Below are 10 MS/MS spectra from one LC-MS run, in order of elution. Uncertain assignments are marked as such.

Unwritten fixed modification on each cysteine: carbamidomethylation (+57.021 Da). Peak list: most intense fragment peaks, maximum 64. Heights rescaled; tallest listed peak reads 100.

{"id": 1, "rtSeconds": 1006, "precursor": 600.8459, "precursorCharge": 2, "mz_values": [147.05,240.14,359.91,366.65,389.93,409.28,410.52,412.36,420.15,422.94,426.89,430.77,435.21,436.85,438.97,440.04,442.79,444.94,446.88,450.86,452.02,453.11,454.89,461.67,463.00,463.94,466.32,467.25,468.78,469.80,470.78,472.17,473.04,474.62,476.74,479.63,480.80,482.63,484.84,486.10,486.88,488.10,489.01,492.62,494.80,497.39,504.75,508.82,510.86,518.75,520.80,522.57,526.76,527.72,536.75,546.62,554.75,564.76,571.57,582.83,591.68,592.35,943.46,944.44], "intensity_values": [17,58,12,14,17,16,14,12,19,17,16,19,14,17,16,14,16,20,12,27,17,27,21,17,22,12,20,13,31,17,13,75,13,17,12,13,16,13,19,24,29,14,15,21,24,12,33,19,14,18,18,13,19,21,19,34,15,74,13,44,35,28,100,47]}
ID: not identified

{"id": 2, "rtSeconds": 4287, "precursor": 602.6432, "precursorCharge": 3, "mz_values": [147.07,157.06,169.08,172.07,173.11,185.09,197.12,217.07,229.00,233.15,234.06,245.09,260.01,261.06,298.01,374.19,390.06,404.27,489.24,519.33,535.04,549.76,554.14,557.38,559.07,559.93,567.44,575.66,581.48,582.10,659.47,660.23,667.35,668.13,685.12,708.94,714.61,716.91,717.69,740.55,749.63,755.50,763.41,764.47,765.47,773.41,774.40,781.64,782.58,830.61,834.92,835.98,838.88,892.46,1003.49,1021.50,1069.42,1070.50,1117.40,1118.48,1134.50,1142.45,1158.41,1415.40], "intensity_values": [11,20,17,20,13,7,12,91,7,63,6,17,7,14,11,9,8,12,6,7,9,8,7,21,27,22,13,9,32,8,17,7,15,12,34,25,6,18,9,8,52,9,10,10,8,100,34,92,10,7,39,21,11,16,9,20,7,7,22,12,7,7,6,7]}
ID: M(ox)IEVSIPVRMDDGSLK
Match confidence: secure
Marked peaks:
ion	m/z
y1	147.07
y4	404.27
y5	519.33
y10	1117.40
y12 2+	659.47
y13 2+	708.94
y14 2+	773.41
b2	261.06
b3	390.06
b4	489.24
y9-NH3	1003.49
a2	233.15
y10 13C	1118.48

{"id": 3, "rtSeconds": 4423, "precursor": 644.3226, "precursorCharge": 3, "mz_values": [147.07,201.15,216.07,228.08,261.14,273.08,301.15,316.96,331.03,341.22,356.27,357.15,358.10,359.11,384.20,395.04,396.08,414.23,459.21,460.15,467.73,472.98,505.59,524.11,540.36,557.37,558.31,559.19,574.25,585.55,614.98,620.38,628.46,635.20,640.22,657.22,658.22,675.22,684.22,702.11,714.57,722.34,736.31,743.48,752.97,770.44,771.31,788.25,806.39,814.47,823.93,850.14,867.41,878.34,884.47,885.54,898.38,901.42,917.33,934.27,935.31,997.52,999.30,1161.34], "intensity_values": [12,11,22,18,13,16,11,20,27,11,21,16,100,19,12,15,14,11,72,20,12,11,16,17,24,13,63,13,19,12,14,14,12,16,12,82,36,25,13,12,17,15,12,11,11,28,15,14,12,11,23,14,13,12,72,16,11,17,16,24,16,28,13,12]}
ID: TNDAGDTMQLNLVVTPNK
Match confidence: secure
Marked peaks:
ion	m/z
y1	147.07
y2	261.14
y3	358.10
y4	459.21
y5	558.31
y7	770.44
y8	884.47
y9	997.52
b2	216.07
b3	331.03
b6	574.25
b7	675.22
b8	806.39
b9	934.27
b9 2+	467.73
b10 2+	524.11
y8-NH3	867.41
b8-H2O	788.25
y6 or b7-H2O	657.22
y3 13C	359.11
y4 13C	460.15
y5 13C	559.19
y7 13C	771.31
y8 13C	885.54
b9 13C	935.31

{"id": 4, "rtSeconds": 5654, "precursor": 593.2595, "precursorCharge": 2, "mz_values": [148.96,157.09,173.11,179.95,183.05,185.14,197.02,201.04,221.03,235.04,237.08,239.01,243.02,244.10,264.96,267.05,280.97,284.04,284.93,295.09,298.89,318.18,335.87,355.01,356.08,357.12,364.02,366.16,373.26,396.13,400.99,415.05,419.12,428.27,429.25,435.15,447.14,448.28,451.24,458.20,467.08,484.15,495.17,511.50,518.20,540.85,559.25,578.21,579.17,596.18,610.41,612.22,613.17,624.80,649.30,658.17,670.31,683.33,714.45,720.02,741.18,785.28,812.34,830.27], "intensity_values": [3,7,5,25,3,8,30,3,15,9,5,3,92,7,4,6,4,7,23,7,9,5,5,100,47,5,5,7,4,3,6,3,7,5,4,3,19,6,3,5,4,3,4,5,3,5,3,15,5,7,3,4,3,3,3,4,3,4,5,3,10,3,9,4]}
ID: no reliable match

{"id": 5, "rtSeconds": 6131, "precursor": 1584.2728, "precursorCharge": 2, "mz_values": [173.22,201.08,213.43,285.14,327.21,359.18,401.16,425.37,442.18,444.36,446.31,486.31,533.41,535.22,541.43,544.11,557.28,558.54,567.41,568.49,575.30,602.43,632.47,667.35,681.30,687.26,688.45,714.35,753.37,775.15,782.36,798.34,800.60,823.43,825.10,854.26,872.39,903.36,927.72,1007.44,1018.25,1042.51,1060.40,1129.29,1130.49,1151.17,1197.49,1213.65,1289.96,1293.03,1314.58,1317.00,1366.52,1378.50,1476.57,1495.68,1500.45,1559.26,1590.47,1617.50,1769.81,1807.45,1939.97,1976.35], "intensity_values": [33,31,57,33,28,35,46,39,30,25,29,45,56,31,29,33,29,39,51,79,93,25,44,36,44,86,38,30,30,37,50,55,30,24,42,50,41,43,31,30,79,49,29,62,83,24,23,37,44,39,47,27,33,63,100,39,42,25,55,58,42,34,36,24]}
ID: ALTEGLNVNQTQEEFDTM(ox)LNQSIESIVK
Match confidence: probable
Marked peaks:
ion	m/z
y3	359.18
y4	446.31
y5	575.30
y8	903.36
y10	1130.49
y12	1378.50
y15	1769.81
b8	798.34
b7-H2O	681.30
a6 or y5-H2O	557.28

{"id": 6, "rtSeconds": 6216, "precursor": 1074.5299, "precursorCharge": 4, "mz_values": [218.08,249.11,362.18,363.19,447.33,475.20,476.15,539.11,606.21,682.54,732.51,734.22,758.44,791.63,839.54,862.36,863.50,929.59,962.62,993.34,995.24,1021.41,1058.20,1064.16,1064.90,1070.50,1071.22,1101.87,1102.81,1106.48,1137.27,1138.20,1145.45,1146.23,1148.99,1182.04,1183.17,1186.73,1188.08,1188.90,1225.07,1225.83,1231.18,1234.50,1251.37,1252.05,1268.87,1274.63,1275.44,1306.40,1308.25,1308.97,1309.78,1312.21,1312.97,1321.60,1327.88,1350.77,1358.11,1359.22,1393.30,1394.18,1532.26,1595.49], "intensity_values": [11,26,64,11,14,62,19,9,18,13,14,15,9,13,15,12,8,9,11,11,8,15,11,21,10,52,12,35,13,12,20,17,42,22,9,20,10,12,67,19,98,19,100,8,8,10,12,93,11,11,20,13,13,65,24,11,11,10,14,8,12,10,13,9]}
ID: (pyro)-QHILMQQMLQEFAVNEVKPLAADVDEEERFPEETVAK
Match confidence: secure
Marked peaks:
ion	m/z
y2	218.08
y12 2+	732.51
y14 2+	839.54
y20 2+	1137.27
y20 3+	758.44
y21 2+	1186.73
y22 2+	1251.37
y23 2+	1308.25
y24 2+	1358.11
y25 2+	1393.30
y27 3+	1021.41
y28 2+	1595.49
y29 3+	1101.87
y30 3+	1145.45
y31 3+	1188.08
y33 3+	1274.63
y34 3+	1312.21
b2	249.11
b3	362.18
b4	475.20
b5	606.21
b6	734.22
b7	862.36
b8	993.34
b9	1106.48
b10	1234.50
b11 2+	682.54
b16 2+	962.62
b22 2+	1252.05
y21 3+ or b13 2+	791.63
y19-H2O 2+ or y28 3+	1064.16
b3 13C	363.19
b4 13C	476.15
b7 13C	863.50

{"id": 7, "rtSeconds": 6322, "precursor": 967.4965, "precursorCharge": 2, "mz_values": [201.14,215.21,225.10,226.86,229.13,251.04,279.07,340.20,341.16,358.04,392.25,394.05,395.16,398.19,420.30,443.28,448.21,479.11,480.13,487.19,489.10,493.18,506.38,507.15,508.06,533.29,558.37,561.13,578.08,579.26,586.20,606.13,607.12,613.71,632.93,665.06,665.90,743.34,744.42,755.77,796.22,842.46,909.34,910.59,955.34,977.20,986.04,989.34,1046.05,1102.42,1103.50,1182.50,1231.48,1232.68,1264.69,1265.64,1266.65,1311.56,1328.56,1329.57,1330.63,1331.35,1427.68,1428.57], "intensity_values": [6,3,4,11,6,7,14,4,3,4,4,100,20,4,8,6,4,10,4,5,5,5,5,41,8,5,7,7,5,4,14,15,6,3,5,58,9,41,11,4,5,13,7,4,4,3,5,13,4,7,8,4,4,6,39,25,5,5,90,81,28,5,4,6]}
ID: DYDLVPEIM(ox)VPLIGSEK
Match confidence: secure
Marked peaks:
ion	m/z
y4	420.30
y5	533.29
y7	743.34
y8	842.46
y9	989.34
y10	1102.42
y11	1231.48
y12	1328.56
y12 2+	665.06
y13	1427.68
b2	279.07
b3	394.05
b4	507.15
b5	606.13
y12-NH3	1311.56
b4-H2O	489.10
a2	251.04
a4	479.11
a5	578.08
b3 13C	395.16
b4 13C	508.06
b5 13C	607.12
y7 13C	744.42
y12 13C	1329.57

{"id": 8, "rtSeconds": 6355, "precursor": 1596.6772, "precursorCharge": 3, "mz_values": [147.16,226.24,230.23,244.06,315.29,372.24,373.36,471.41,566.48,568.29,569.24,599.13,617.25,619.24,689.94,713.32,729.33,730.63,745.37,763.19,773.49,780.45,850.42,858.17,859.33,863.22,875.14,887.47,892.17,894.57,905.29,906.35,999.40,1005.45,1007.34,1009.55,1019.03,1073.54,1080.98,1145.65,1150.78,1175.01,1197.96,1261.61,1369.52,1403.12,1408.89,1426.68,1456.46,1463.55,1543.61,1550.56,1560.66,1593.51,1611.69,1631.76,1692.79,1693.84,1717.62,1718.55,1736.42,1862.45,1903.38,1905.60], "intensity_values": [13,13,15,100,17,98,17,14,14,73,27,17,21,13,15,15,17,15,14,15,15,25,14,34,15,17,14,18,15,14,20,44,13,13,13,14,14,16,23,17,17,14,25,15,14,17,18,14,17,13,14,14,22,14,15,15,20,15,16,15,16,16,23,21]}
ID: no confident match

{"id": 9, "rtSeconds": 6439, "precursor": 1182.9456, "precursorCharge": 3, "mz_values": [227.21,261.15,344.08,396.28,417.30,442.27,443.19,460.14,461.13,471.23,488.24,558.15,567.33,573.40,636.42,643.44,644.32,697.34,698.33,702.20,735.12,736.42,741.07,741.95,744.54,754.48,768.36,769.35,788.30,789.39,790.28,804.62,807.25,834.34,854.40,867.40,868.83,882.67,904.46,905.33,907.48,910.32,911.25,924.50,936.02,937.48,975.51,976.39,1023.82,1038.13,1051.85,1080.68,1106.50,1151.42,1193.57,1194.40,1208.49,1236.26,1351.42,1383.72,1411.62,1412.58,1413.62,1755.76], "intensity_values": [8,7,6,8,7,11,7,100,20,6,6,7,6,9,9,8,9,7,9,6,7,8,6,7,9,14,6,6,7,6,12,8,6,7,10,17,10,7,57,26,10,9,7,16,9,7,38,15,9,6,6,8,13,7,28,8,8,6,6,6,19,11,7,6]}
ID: AVSLAAQLIGVGDADIILAGGTESMSMAPYAIPTSR
Match confidence: probable
Marked peaks:
ion	m/z
y4	460.14
y5	573.40
y6	644.32
y8	904.46
y9	975.51
y9 2+	488.24
y10	1106.50
y11	1193.57
y13	1411.62
y17	1755.76
b5	442.27
b8	754.48
b9	867.40
b10	924.50
b12	1080.68
y7-NH3	790.28
b8-H2O	736.42
b10-NH3	907.48
y4 13C	461.13
y8 13C	905.33
y9 13C	976.39
y11 13C	1194.40
y13 13C	1412.58

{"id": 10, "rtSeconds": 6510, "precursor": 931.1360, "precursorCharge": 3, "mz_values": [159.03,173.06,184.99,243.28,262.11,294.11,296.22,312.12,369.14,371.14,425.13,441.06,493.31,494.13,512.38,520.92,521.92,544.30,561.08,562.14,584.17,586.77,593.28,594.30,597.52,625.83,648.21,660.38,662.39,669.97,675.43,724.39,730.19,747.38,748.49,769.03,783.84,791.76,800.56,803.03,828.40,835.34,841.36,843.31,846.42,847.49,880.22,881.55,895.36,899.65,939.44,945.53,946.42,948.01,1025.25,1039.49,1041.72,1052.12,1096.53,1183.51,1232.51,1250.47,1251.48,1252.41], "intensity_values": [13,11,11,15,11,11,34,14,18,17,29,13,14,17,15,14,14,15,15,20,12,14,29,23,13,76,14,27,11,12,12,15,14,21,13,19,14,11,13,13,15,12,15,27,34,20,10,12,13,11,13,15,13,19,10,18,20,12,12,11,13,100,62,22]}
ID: (pyro)-QAIESVINGSIEMSVPGGPVLSGFYEK
Match confidence: probable
Marked peaks:
ion	m/z
y6	730.19
y7	843.31
y9	1039.49
y10	1096.53
y12	1250.47
y12 2+	625.83
y13 2+	675.43
b3	296.22
b4	425.13
b5	512.38
b7	724.39
b9	895.36
y12-H2O	1232.51
b5-H2O	494.13
b6-H2O	593.28
y12 13C	1251.48

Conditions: Species of origin: Filifactor alocis. Plate-grown cells (FAA, anaerobic, 3 days) suspended in PBS, digested with PreOmics iST kit; nano-LC C18 (EASY-Spray) 110 min gradient, Orbitrap Fusion DDA, HCD ion trap MS/MS; pooled reference sample for Progenesis label-free quantification. Conditions of this sample: material: cells; medium: fastidious anaerobe agar; time: 3 days; extract: tryptic digest (PreOmics iST). Peptides were produced with trypsin as the protease. Data were collected with HCD fragmentation on Orbitrap Fusion. MS2 resolution: low (0.5 m/z tolerance).